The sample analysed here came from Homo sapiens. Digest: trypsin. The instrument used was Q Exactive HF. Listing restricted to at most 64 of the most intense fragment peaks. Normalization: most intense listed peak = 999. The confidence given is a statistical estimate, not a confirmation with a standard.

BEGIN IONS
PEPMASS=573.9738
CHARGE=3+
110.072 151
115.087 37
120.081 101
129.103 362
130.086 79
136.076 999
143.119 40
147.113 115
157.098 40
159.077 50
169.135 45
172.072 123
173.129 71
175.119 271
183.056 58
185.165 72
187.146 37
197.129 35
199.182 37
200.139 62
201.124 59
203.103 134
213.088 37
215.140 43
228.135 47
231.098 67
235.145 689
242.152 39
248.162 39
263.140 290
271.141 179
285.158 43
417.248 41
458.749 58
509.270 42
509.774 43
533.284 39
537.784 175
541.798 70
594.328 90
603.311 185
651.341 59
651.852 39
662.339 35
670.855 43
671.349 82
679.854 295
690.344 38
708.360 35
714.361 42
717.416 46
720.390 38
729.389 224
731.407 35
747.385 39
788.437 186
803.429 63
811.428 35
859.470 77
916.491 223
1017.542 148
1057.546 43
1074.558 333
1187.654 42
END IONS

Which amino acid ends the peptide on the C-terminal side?
Arginine, symbol R.

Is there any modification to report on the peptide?
No modifications to list.

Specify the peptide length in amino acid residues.
A total of 17 residues.

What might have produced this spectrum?
1. VYVGNLGTGAGKGELER (0.99)

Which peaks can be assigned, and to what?
int VG-CO at 129.103 | imm. Y at 136.076 | int VG at 157.098 | int GT at 159.077 | int GN at 172.072 | y1 at 175.119 | int NL-CO at 200.139 | int NL at 228.135 | a2 at 235.145 | b2 at 263.140 | int VGN at 271.141 | int GNL at 285.158 | y3 at 417.248 | y9++ at 458.749 | y10++ at 509.270 | y10++ iso1 at 509.774 | y11++ at 537.784 | y12++ at 594.328 | y5 at 603.311 | y13++ at 651.341 | y14-H2O++ at 670.855 | y14-NH3++ at 671.349 | y14++ at 679.854 | y15-H2O++ at 720.390 | y15++ at 729.389 | y6 at 731.407 | y7 at 788.437 | y8 at 859.470 | y9 at 916.491 | y10 at 1017.542 | y11-NH3 at 1057.546 | y11 at 1074.558 | y12 at 1187.654

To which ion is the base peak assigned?
The identity of the m/z 136.076 peak is imm. Y: the immonium ion of tyrosine.